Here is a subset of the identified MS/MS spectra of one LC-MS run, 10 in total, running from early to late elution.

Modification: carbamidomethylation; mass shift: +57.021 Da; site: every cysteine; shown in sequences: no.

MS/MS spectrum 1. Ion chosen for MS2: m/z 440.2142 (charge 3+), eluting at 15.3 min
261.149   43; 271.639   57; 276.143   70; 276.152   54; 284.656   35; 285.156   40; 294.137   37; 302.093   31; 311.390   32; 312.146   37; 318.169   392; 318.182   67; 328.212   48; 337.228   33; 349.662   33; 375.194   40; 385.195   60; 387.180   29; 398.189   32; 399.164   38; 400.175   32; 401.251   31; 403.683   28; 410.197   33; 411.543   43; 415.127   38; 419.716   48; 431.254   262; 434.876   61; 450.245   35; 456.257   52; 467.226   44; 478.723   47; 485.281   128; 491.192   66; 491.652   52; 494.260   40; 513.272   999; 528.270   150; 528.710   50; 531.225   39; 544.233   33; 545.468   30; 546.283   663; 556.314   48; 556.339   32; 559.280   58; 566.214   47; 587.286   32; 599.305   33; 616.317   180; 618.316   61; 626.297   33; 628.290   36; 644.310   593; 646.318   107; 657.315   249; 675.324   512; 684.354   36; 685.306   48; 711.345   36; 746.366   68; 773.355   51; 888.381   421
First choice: GRIEGMEDIGGGK
Assignment confidence: near certain
Fragment matches: 261.149 (y3), 318.169 (y4), 387.180 (b7++), 403.683 (y8++), 431.254 (y5), 456.257 (b4), 485.281 (a5), 513.272 (b5), 528.270 (y6-H2O), 546.283 (y6), 616.317 (a6), 626.297 (b6-H2O), 644.310 (b6), 657.315 (y7-H2O), 675.324 (y7), 773.355 (b7), 888.381 (b8)

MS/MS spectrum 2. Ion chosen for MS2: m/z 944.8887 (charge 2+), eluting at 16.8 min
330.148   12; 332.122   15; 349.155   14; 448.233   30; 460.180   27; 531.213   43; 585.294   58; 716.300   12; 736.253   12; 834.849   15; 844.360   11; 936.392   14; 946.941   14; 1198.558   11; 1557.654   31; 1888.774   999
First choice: MAEQACETYGYHVSDK
Assignment confidence: very likely
Fragment matches: 332.122 (b3), 448.233 (y4), 460.180 (b4), 531.213 (b5), 585.294 (y5), 834.849 (y14-H2O++), 936.392 (prec-NH3++), 1557.654 (y13)

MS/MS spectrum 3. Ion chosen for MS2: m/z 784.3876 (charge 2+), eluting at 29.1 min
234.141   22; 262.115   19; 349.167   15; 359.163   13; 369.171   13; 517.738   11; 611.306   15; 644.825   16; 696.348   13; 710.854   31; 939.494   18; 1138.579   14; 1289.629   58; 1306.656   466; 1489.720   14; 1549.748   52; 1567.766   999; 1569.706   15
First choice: FNPAAENKFSLDSK
Assignment confidence: very likely
Fragment matches: 234.141 (y2), 262.115 (b2), 349.167 (y3), 359.163 (b3), 369.171 (internal-PAAE), 611.306 (internal-PAAENK), 644.825 (y12-H2O++), 696.348 (y6), 710.854 (y13++), 1138.579 (y10), 1289.629 (y12-NH3), 1306.656 (y12), 1567.766 (prec)

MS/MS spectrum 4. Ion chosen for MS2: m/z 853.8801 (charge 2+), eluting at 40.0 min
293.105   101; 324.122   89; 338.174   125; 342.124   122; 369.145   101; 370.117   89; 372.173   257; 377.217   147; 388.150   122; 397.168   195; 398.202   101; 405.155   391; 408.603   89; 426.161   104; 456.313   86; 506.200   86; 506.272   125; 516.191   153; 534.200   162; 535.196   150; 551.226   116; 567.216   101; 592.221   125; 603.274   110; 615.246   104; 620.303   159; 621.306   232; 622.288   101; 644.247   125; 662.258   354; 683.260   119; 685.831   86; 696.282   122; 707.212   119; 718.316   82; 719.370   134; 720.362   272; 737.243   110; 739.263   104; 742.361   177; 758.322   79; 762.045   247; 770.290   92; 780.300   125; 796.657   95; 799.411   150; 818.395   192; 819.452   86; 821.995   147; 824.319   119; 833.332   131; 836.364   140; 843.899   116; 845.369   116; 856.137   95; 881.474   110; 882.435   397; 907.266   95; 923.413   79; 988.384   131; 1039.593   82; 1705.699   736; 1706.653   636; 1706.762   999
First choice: SSETEQYYVDQMVK
Assignment confidence: near certain
Fragment matches: 377.217 (y3), 405.155 (b4), 516.191 (b5-H2O), 534.200 (b5), 603.274 (y5-NH3), 620.303 (y5), 644.247 (b6-H2O), 662.258 (b6), 719.370 (y6), 845.369 (prec-NH3++), 882.435 (y7), 988.384 (b8)

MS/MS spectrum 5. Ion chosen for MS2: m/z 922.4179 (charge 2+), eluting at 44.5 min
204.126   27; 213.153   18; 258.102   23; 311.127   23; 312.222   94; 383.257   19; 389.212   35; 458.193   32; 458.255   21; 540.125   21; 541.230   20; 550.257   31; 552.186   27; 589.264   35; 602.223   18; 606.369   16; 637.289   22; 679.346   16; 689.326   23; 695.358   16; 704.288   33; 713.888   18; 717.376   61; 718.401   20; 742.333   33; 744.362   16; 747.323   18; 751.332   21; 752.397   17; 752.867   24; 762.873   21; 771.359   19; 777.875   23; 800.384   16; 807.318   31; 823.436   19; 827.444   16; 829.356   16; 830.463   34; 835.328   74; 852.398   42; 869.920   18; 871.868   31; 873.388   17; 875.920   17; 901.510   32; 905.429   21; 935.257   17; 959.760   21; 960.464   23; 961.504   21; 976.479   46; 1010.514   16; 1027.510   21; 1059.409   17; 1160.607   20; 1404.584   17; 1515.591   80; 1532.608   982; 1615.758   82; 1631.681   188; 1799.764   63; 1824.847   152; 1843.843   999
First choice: VIVPDGNGAWMDNEGNR
Assignment confidence: very likely
Fragment matches: 312.222 (b3), 458.193 (y4-NH3), 589.264 (y5), 695.358 (b7), 704.288 (y6), 752.397 (b8), 823.436 (b9), 835.328 (y7), 1515.591 (y14-NH3), 1532.608 (y14), 1631.681 (y15)
Probably co-isolated: NLNPDECVALGASIQGGK/2 at m/z 921.95, with 389.212 (y4), 830.463 (y9), 1160.607 (y12), 1615.758 (y16)

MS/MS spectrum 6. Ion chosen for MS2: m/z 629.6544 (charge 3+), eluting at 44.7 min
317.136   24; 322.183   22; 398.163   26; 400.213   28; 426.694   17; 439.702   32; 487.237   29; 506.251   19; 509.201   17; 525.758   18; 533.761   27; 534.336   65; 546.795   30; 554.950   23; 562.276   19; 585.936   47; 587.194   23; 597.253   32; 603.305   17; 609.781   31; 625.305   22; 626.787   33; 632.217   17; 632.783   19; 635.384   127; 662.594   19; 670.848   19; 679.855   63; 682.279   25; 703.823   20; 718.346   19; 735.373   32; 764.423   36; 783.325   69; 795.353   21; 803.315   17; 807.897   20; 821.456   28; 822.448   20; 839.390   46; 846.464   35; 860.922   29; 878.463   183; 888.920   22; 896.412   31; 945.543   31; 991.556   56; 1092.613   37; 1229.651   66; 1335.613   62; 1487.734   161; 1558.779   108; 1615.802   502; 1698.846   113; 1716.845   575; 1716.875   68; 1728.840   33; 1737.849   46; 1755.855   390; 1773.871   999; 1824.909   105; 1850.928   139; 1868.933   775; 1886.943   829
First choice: IGTGAEEHTLGGETVLFR
Assignment confidence: near certain
Fragment matches: 322.183 (y2), 400.213 (b5), 439.702 (b9-H2O++), 533.761 (b11++), 534.336 (y4), 546.795 (y10++), 562.276 (b12++), 626.787 (b13++), 635.384 (y5), 670.848 (y12-H2O++), 679.855 (y12++), 735.373 (y13-H2O++), 764.423 (y6), 795.353 (b8), 821.456 (y7), 878.463 (y8), 896.412 (b9), 991.556 (y9), 1092.613 (y10), 1229.651 (y11), 1335.613 (b14-H2O), 1487.734 (y13), 1558.779 (y14), 1615.802 (y15), 1698.846 (y16-H2O), 1716.845 (y16), 1755.855 (y17-H2O), 1773.871 (y17), 1886.943 (prec)

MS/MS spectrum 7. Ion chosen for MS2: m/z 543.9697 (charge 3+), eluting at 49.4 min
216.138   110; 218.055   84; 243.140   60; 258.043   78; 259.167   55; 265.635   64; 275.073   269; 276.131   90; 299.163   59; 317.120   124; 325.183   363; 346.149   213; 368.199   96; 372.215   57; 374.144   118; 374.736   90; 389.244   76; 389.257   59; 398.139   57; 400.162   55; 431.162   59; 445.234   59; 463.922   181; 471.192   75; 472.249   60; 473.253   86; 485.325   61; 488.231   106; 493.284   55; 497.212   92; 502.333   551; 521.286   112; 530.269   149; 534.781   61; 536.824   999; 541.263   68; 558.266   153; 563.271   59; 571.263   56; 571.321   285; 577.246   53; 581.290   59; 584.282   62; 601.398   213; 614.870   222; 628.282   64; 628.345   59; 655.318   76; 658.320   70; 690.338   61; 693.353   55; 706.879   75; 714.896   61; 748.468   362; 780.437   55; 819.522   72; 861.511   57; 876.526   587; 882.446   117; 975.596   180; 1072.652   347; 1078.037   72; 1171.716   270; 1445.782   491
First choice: ALGCGVPVGAFVLNKK
Assignment confidence: near certain
Fragment matches: 276.131 (internal-GAF), 325.183 (internal-PVGA), 374.736 (y6++), 502.333 (y4), 530.269 (a6), 536.824 (y10++), 558.266 (b6), 571.321 (internal-PVGAFV), 601.398 (y5), 614.870 (y12++), 655.318 (b7), 748.468 (y6), 876.526 (y8), 882.446 (b10), 975.596 (y9), 1072.652 (y10), 1171.716 (y11), 1445.782 (y14)

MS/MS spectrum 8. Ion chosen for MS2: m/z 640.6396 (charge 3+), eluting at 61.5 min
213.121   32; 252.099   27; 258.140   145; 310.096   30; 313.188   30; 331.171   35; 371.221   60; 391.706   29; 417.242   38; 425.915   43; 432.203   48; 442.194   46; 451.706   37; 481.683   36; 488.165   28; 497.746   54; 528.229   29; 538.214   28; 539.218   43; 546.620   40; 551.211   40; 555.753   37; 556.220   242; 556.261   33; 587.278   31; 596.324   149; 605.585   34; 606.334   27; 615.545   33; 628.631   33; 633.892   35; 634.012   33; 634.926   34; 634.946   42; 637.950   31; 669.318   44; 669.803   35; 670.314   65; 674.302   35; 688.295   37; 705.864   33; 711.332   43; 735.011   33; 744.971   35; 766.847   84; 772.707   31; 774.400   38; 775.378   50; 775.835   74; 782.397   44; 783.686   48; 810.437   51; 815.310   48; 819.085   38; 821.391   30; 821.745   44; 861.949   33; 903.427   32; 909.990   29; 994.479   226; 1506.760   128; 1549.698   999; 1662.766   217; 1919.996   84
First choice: TGVIPDDLDPDWNIGHR
Assignment confidence: very likely
Fragment matches: 258.140 (b3), 391.706 (y6++), 497.746 (y8++), 556.220 (internal-PDDLD), 596.324 (y5), 669.318 (y11++), 766.847 (y13-NH3++), 782.397 (y6), 994.479 (y8), 1549.698 (y13), 1662.766 (y14)

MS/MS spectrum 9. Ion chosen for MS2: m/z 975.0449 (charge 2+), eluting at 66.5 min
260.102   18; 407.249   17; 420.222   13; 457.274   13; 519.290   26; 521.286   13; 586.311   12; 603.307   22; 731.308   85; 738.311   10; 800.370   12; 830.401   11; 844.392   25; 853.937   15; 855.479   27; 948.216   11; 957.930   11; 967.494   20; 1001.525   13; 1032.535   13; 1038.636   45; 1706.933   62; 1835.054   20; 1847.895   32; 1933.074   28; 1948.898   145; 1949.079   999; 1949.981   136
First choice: NKPANADSLPVPLLVCIK
Assignment confidence: very likely
Fragment matches: 420.222 (y3), 519.290 (y4), 1038.636 (y9), 1706.933 (y16), 1835.054 (y17), 1949.079 (prec)

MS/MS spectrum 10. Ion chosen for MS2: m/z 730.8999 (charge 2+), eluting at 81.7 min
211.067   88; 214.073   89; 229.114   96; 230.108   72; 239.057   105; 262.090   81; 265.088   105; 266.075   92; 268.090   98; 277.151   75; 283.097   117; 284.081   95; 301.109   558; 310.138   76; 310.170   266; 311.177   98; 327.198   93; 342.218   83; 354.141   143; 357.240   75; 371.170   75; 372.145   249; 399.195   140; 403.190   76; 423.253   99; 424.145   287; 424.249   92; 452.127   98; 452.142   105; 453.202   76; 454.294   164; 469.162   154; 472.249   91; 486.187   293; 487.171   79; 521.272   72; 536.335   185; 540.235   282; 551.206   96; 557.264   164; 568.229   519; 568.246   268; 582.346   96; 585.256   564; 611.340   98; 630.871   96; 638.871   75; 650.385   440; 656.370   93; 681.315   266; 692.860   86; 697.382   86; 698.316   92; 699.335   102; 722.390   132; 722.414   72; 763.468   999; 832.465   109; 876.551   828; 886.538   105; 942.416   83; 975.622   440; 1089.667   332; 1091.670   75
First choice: DANANVILNLLYK
Assignment confidence: near certain
Fragment matches: 277.151 (internal-LY), 283.097 (b3-H2O), 284.081 (b3-NH3), 301.109 (b3), 310.170 (y2), 327.198 (internal-NVI), 354.141 (b4-H2O), 372.145 (b4), 399.195 (internal-NANV), 423.253 (y3), 454.294 (internal-ILNL), 469.162 (b5-NH3), 486.187 (b5), 536.335 (y4), 557.264 (a6), 568.229 (b6-NH3), 585.256 (b6), 650.385 (y5), 681.315 (b7-NH3), 722.390 (prec-NH3++), 763.468 (y6), 876.551 (y7), 975.622 (y8), 1089.667 (y9)

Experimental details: Cleaved with trypsin.